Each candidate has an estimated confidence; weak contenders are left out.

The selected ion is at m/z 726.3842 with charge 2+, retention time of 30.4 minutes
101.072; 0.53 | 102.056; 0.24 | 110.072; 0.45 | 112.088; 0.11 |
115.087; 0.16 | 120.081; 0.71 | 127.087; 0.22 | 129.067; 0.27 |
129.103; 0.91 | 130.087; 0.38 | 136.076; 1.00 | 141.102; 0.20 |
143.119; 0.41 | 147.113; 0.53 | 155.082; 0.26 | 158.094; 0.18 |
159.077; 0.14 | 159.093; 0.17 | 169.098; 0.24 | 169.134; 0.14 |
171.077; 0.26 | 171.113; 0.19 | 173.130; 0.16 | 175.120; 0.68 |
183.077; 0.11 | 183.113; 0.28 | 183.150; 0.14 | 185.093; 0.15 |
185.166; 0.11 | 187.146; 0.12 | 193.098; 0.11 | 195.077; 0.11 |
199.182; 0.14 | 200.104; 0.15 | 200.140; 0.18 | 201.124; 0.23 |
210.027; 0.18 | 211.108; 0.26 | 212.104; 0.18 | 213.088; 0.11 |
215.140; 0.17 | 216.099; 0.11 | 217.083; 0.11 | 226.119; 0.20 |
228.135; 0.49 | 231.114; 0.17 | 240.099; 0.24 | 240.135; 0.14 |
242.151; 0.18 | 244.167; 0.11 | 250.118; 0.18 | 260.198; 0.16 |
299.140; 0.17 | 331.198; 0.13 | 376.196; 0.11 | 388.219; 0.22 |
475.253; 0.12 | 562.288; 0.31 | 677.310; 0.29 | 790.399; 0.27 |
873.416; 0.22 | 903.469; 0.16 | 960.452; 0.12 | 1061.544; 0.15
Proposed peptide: INYGTIIDSSGPSK
Certainty: 99%
Other contenders: none in contention
Mods: none
Precursor error: +16.2 ppm
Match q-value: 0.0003
Taxon: Cavia porcellus
Precursor neutral mass: 1450.754 Da
Residues the ladder does not order: I1-N2, G4-T5, P12-S13
Peak identities: 147.113 is y(1) +K, 331.198 is y(3) +PS, 388.219 is y(4) +G, 475.253 is y(5) +S, 562.288 is y(6) +S, 677.310 is y(7) +D, 790.399 is y(8) +I, 903.469 is y(9) +I, 1061.544 is y(11) +GT, 228.135 is b(2) +IN, 129.103 is y(1)-H2O, 130.087 is y(1)-NH3, 211.108 is b(2)-NH3, 960.452 is b(9)-NH3, 200.140 is a(2), 136.076 is immonium Y

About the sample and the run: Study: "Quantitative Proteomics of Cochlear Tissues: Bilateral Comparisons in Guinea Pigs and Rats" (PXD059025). The study's record names Rattus norvegicus and Cavia porcellus. Recorded for this sample: run type: fraction series; material: cochlea (whole tissue); health: healthy; extract: SDS-PAGE in-gel trypsin digest; fraction: gel slice 2. Peptides were generated by digestion with trypsin. Spectra from Q Exactive, fragmentation method HCD.